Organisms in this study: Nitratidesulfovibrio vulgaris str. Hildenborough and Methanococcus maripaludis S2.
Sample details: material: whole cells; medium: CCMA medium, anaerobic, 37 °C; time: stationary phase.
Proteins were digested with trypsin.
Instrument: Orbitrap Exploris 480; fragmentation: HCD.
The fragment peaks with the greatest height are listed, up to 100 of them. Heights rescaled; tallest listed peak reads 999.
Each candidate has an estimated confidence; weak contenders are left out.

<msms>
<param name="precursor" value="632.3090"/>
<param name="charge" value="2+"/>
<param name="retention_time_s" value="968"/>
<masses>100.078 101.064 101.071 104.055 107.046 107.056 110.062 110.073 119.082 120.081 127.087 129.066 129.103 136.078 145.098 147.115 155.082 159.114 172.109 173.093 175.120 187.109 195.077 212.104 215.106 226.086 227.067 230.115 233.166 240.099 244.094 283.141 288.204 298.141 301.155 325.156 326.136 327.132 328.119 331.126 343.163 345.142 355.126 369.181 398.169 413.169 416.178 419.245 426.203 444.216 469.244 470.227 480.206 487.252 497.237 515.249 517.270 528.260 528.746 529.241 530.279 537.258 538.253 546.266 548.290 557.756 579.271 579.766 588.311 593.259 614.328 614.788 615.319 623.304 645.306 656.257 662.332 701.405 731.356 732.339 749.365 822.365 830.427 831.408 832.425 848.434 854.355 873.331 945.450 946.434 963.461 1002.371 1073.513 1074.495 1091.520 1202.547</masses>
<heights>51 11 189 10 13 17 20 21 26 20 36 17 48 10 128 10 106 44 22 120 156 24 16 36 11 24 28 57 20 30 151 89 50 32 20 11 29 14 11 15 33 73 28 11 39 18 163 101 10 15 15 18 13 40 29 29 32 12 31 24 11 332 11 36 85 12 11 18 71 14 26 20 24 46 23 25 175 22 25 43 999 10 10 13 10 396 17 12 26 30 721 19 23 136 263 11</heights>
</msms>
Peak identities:
101.071 → Q immonium
104.055 → M immonium
145.098 → a2
155.082 → b2-H2O
159.114 → int VS-CO
173.093 → b2
175.120 → y1
187.109 → int VS
212.104 → int TQ-H2O
230.115 → int TQ
244.094 → int QD
283.141 → b3-H2O
288.204 → y2
301.155 → b3
327.132 → int TQD-H2O
331.126 → int SNE
343.163 → int QDV
345.142 → int TQD
398.169 → b4-H2O
416.178 → b4
419.245 → y3
487.252 → a5
497.237 → b5-H2O
515.249 → b5
530.279 → y4-H2O
537.258 → y9-H2O 2+
546.266 → y9 2+
548.290 → y4
623.304 → p-H2O 2+
645.306 → y5-NH3
662.332 → y5
731.356 → y6-H2O
732.339 → y6-NH3
749.365 → y6
830.427 → y7-H2O
831.408 → y7-NH3
848.434 → y7
945.450 → y8-H2O
946.434 → y8-NH3
963.461 → y8
1073.513 → y9-H2O
1074.495 → y9-NH3
1091.520 → y9
Assignment: ATQDVSNEMIR
P(correct): 99%
Runners-up: none
Bonds covered: 9 of 10
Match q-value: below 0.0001
From protein: DNA-directed RNA polymerase subunit beta' (rpoC, Q727C6)
Location: 683-693
Measured neutral mass: 1262.603 Da
Order not shown by the fragments: A1-T2